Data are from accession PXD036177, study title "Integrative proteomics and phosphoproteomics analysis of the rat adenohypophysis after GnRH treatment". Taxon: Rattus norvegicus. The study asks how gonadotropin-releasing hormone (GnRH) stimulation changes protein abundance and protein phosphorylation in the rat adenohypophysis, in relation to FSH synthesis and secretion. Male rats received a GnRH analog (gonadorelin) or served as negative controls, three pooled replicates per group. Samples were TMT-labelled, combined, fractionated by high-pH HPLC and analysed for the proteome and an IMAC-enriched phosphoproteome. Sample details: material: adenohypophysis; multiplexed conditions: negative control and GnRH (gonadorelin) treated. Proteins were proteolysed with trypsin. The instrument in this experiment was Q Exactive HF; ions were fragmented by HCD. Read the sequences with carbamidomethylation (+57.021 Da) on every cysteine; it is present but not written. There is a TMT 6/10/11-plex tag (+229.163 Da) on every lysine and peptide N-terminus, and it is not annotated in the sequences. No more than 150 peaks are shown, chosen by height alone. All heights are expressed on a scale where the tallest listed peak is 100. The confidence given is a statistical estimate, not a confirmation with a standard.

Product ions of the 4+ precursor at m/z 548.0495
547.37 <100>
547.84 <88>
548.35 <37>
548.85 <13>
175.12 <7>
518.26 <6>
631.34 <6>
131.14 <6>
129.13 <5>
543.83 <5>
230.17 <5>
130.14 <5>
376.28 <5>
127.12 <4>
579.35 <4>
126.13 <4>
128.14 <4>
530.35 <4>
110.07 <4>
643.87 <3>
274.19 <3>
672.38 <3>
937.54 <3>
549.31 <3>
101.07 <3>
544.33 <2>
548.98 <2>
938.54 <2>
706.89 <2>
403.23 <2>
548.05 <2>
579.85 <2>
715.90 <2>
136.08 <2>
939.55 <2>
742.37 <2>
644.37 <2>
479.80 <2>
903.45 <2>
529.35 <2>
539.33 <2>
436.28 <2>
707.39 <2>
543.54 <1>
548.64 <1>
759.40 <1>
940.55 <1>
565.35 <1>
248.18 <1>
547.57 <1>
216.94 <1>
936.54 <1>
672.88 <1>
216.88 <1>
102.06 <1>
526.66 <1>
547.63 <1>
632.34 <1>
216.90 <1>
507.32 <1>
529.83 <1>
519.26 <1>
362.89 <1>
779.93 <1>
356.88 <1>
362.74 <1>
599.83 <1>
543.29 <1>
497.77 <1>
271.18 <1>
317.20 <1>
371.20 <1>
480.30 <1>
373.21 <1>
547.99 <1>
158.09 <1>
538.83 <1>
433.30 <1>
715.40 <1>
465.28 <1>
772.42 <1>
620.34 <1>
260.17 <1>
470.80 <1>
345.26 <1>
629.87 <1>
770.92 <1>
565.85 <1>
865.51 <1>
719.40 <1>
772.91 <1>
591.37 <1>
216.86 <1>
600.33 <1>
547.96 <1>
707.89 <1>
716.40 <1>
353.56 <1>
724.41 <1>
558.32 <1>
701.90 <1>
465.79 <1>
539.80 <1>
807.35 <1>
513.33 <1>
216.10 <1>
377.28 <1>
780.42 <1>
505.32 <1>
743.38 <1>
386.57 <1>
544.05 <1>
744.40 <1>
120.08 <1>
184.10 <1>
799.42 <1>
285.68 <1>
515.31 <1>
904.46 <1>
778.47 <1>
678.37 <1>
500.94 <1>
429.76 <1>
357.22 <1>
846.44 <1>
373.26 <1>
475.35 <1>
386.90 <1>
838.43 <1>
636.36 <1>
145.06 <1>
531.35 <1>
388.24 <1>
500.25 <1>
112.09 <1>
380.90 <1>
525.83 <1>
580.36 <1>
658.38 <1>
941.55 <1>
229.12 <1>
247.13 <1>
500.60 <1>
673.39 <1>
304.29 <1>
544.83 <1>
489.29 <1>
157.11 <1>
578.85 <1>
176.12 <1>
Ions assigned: 101.07 -> imm(Q), 102.06 -> imm(E), 110.07 -> imm(H), 112.09 -> imm(R-NH3), 120.08 -> imm(F), 126.13 -> tag reporter, 127.12 -> tag reporter, 128.14 -> tag reporter, 129.13 -> tag reporter, 130.14 -> tag reporter, 131.14 -> tag reporter, 145.06 -> int GS, 157.11 -> y1-H2O+, 158.09 -> y1-NH3+, 175.12 -> y1+, 176.12 -> y1+ iso1, 216.10 -> int SQ, 229.12 -> int LD, 230.17 -> tag ion, 274.19 -> y2+, 362.74 -> b2++, 362.89 -> b5+++, 371.20 -> y6-H2O++, 386.57 -> b6+++, 386.90 -> b6+++ iso1, 403.23 -> y3+, 436.28 -> b3++, 470.80 -> b4-H2O++, 479.80 -> b4++, 480.30 -> b4++ iso1, 500.25 -> y4-H2O+, 518.26 -> y4+, 519.26 -> y4+ iso1, 543.54 -> prec-H2O++++, 543.83 -> b5++, 544.33 -> b5++ iso1, 544.83 -> b5++ iso2, 548.05 -> prec++++, 579.35 -> b6++, 579.85 -> b6++ iso1, 631.34 -> y5+, 632.34 -> y5+ iso1, 643.87 -> b7++, 644.37 -> b7++ iso1, 672.38 -> b8++, 672.88 -> b8++ iso1, 673.39 -> b8++ iso2, 706.89 -> b9-H2O++, 707.39 -> b9-H2O++ iso1, 707.89 -> b9-H2O++ iso2, 715.90 -> b9++, 716.40 -> b9++ iso1, 742.37 -> y6-NH3+, 743.38 -> y6-NH3+ iso1, 759.40 -> y6+, 770.92 -> b10-H2O++, 779.93 -> b10++, 780.42 -> b10++ iso1, 846.44 -> y7+, 903.45 -> y8+, 904.46 -> y8+ iso1
Interpretation: KHFSQAEGSQLDEVR
Estimated confidence: 99%
Not ruled out: n/a
Error: +2.1 ppm
Explained intensity: 28%
Taxon: Rattus norvegicus
Precursor neutral mass: 2188.169 Da
Order not shown by the fragments: K1-H2